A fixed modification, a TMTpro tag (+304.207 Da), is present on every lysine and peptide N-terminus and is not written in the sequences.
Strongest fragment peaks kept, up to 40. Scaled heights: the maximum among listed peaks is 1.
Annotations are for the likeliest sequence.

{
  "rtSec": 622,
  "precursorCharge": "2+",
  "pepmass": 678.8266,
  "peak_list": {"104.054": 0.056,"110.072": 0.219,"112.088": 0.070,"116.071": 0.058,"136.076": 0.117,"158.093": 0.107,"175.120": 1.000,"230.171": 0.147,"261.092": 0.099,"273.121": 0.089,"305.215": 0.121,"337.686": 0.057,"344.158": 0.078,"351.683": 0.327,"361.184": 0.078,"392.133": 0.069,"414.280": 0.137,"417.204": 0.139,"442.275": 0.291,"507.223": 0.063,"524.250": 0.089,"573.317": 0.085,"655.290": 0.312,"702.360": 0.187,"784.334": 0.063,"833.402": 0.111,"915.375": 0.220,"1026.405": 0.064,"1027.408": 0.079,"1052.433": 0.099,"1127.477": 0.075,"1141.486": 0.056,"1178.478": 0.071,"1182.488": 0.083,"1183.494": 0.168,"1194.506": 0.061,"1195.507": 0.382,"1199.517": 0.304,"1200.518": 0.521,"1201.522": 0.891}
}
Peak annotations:
mz,ion
175.120,y(1) +R
361.184,y(3) +AD
524.250,y(4) +Y
655.290,y(5) +M
784.334,y(6) +E
915.375,y(7) +M
442.275,b(1) +H
573.317,b(2) +M
702.360,b(3) +E
833.402,b(4) +M
417.204,b(4)++
158.093,y(1)-NH3
273.121,y(2)-NH3
344.158,y(3)-NH3
507.223,y(4)-NH3
414.280,a(1)
261.092,int(ME)
392.133,int(MEM)
104.054,imm M
110.072,imm H
112.088,imm R-NH3
136.076,imm Y
305.215,tag ion
Candidate sequences:
1. HMEMYADR, probability 0.99
PTMs: only the fixed ones; Elemental formula: C51[13C]7H90N14[15N]2O17S2; Theoretical neutral mass: 1355.6287 Da; Mass error: +7.3 ppm; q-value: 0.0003; Protein: Acetyl-CoA carboxylase 1 (Acaca, Q5SWU9); Species: Mus musculus; Neutral mass: 1355.639 Da; Order not fixed by the main ion series: A6-D7

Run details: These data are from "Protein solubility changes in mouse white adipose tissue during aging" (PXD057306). Organism of origin: Mus musculus. Sample details: run type: fraction series; material: white adipose tissue; fraction: basic pH reverse phase fraction 19. The enzyme used for digestion was trypsin. Instrument: Q Exactive HF, HCD.